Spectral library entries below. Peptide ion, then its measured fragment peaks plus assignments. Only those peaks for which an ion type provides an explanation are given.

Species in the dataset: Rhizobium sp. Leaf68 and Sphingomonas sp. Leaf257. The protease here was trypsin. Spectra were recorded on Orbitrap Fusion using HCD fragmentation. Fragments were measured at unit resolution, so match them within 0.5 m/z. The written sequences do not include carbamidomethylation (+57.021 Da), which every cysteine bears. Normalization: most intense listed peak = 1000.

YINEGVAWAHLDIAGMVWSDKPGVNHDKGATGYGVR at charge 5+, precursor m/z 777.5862
136.03;733 <Imm-Y>
159.03;148 <Imm-W>
249.16;1000 <a_2>
277.18;206 <b_2>
391.25;84 <b_3>
476.28;151 <y_4-H2O>
620.26;76 <y_18 3+>
682.26;277 <y_19 3+>
764.59;506 <y_15 2+>
780.51;176 <y_8>
781.42;114 <y_8 iso1>
801.66;65 <y_23 3+>
828.65;250 <y_16 2+>
886.14;99 <y_17 2+>
908.54;120 <y_9>
909.57;62 <y_9 iso1>
915.46;89 <b_8-H2O or y_26 3+>
929.73;270 <y_18 2+>
961.17;239 <y_27 3+>
984.91;156 <y_28 3+>
1022.79;504 <y_19 2+>
1046.91;116 <y_29 3+>
1070.54;176 <y_30 3+>
Reliability: very high

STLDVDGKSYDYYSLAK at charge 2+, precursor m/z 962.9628
129.05;1000 <y_1-H2O>
136.01;276 <Imm-Y>
147.05;338 <y_1>
189.15;367 <b_2>
200.13;175 <y_2-H2O>
218.17;437 <y_2>
284.23;367 <b_3-H2O>
331.22;285 <y_3>
399.16;240 <b_4-H2O>
417.20;841 <b_4>
498.28;293 <b_5-H2O>
516.17;363 <b_5>
581.37;179 <y_5>
648.31;323 <y_11 2+>
705.65;302 <y_12 2+>
744.40;621 <y_6>
745.43;299 <y_6 iso1>
755.10;412 <y_13 2+>
816.29;155 <b_8>
859.35;230 <y_7>
869.35;433 <y_15 2+>
903.55;198 <b_9>
954.32;488 <parent-H2O 2+>
1022.47;258 <y_8>
1109.53;506 <y_9>
1110.62;275 <y_9 iso1>
Reliability: very high

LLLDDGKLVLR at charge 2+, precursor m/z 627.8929
157.05;22 <y_1-H2O>
175.09;149 <y_1>
199.14;649 <a_2>
227.18;504 <b_2>
288.24;70 <y_2>
340.23;32 <b_3>
343.30;65 <y_6 2+>
387.27;92 <y_3>
400.87;174 <y_7 2+>
455.29;39 <b_4>
458.33;246 <y_8 2+>
500.35;170 <y_4>
501.41;27 <y_4 iso1>
514.92;1000 <y_9 2+>
570.33;29 <b_5>
571.47;446 <y_10 2+>
618.99;104 <parent-H2O 2+>
685.55;305 <y_6>
686.52;61 <y_6 iso1>
755.44;20 <b_7>
783.46;28 <y_7-NH3>
800.50;259 <y_7>
801.48;63 <y_7 iso1>
897.59;36 <y_8-H2O>
915.56;522 <y_8>
916.56;114 <y_8 iso1>
1010.66;33 <y_9-H2O>
1028.65;520 <y_9>
1029.66;138 <y_9 iso1>
Reliability: very high